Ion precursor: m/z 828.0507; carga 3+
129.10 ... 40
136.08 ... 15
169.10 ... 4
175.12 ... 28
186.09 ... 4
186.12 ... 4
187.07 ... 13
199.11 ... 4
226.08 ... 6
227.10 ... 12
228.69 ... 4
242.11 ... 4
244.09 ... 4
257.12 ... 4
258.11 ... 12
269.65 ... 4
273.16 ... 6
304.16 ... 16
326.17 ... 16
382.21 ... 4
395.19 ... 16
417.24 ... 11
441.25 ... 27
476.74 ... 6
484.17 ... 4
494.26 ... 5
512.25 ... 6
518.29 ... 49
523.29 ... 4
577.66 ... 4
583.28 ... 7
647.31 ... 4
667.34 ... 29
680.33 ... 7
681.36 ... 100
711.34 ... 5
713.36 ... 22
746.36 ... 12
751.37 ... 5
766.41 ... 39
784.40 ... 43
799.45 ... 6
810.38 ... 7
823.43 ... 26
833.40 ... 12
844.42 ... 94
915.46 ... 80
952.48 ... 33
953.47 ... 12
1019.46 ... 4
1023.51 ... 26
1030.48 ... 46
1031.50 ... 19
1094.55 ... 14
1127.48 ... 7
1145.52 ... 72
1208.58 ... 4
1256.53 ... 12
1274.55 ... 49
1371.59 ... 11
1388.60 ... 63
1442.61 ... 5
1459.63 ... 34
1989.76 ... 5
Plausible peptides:
1) SGKPAPEVGEAANEDDAYYTIER (almost certain)
Elemental formula: C106H160N28O41 | Monoisotopic mass: 2481.1296 Da | Precursor error: +0.3 ppm | Share of listed intensity explained: 81% | Bonds covered: 19 of 22 | Source protein: Uncharacterized protein LOC113503913 isoform X1 (LOC113503913, A0A7E5WM65) | Measured neutral mass: 2481.130 Da
Labelled peaks: y5 681.36, y6 844.42, y7 915.46, y9 1145.52, y11 1388.60, y4 518.29, y10 1274.55, y8 1030.48, b8 766.41, y12 1459.63, b10 952.48, b7 667.34, y1 175.12, b5 441.25, b11 1023.51, b9 823.43, PEV internal 326.17, y2 304.16, PAPE internal 395.19, immonium Y 136.08, b12 1094.55, GE internal 187.07, y10-H2O 1256.53, GEA internal 258.11, PE internal 227.10, y11-NH3 1371.59, y3 417.24, y9-H2O 1127.48, PEVGEA internal 583.28, NE-H2O internal 226.08, b3 273.16, b10(2+) 476.74, PAPEV internal 494.26, y12-NH3 1442.61, PA internal 169.10, GK internal 186.12, NE internal 244.09, b13 1208.58, AAN internal 257.12, AN internal 186.09, b6(2+) 269.65, PE-CO internal 199.11

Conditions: Species in the dataset: Spodoptera frugiperda and Trichoplusia ni. Experimental condition: strain: High Five; material: cells; extract: tryptic peptides, high pH reversed-phase prefractionated; method: MaxQuant Andromeda peak list, HCD FTMS. Peptides were produced with trypsin as the protease. Where isotope peaks gave a fragment's charge, it was converted to its singly charged m/z.